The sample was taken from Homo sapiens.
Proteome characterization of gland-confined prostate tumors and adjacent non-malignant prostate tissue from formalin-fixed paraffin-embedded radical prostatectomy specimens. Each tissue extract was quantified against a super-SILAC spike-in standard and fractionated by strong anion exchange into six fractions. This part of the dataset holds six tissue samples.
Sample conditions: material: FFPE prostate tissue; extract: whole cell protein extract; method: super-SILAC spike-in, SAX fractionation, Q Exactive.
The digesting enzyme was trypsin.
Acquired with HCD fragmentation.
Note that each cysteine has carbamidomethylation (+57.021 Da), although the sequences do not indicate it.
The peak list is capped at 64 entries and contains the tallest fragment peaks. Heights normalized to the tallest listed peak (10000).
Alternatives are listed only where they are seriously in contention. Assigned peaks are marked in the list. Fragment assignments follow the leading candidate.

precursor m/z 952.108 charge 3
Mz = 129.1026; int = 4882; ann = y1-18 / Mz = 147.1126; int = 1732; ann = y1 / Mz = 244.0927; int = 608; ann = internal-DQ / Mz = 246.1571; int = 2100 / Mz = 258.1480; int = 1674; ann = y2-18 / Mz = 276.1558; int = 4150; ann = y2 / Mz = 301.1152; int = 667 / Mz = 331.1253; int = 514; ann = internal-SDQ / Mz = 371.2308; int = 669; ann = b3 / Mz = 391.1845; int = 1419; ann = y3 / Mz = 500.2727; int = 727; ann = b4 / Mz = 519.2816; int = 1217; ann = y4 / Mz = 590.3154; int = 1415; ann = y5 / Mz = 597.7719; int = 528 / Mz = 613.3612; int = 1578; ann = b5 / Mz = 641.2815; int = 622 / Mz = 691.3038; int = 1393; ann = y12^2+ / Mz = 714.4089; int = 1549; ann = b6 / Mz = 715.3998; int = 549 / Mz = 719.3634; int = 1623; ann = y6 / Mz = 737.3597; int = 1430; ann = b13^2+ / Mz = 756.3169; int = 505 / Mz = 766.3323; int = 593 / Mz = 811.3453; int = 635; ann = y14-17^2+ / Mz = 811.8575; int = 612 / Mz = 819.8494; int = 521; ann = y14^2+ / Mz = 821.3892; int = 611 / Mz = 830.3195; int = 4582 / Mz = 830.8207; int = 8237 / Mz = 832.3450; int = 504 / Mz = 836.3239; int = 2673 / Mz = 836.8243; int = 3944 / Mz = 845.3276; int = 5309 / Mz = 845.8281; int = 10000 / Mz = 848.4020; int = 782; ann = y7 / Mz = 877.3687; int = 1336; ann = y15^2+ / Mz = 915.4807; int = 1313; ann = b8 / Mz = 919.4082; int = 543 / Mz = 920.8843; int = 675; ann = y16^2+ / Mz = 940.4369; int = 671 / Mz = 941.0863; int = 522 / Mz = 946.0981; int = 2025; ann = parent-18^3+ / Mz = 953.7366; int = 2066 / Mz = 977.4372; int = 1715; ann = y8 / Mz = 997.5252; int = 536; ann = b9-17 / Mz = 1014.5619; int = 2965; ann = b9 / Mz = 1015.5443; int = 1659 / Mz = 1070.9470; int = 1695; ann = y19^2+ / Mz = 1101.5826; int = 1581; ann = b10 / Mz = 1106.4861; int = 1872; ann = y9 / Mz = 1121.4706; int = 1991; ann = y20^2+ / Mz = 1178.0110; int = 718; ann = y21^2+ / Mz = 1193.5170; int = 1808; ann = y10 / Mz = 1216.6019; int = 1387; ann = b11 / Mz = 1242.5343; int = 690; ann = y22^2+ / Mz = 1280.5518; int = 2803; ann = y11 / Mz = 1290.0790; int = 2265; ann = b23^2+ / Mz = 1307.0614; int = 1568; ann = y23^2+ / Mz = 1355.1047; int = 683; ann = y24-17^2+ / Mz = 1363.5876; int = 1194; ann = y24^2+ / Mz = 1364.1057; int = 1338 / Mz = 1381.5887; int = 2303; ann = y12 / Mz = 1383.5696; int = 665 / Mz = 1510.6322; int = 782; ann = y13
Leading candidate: KLEELTSNVSDQETSSEEEEAKDEK
P(correct): 0.99
Other possibilities: none
Molecular formula: C115H188N30O54
Monoisotopic mass: 2853.2887 Da
Matched intensity: 56%
Protein: Melanophilin (MLPH, Q9BV36)
Protein positions: 388-412
Taxon: Homo sapiens
Neutral mass: 2853.302 Da